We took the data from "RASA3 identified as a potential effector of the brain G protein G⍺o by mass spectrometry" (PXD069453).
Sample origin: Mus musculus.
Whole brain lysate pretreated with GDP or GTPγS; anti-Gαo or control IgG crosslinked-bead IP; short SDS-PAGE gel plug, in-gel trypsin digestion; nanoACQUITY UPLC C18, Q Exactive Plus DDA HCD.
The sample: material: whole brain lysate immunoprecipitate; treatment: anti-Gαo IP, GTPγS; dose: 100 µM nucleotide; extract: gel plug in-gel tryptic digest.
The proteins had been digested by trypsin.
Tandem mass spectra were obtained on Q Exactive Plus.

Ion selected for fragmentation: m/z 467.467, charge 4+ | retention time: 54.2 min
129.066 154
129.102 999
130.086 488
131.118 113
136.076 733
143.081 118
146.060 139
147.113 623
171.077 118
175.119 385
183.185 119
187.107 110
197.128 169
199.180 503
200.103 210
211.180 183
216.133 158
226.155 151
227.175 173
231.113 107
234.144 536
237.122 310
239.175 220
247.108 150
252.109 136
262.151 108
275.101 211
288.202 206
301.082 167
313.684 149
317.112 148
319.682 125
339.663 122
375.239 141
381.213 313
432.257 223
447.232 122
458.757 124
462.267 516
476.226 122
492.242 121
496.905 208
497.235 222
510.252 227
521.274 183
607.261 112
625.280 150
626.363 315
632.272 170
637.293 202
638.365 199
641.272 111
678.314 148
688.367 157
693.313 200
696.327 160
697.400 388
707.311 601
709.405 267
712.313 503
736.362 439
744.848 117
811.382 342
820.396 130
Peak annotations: [(147.113, "y1"), (234.144, "y2"), (381.213, "y3"), (510.252, "y4"), (625.280, "y5"), (712.313, "y6"), (811.382, "y7"), (632.272, "y11++"), (696.327, "y12++"), (744.848, "y13++"), (496.905, "y13+++"), (129.102, "y1-H2O"), (130.086, "y1-NH3"), (216.133, "y2-H2O"), (492.242, "y4-H2O"), (136.076, "Y immonium"), (497.235, "y13+++ iso1")]
Candidates: {"NTYPKDEAHVSDEFSK": 0.99}
Calculated monoisotopic mass: 1865.8432 Da; Intensity explained: 39%; Backbone bonds with an ion: 10 of 15; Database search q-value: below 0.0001; Protein match: Reticulon-4 (Rtn4, Q99P72); Measured neutral mass: 1865.839 Da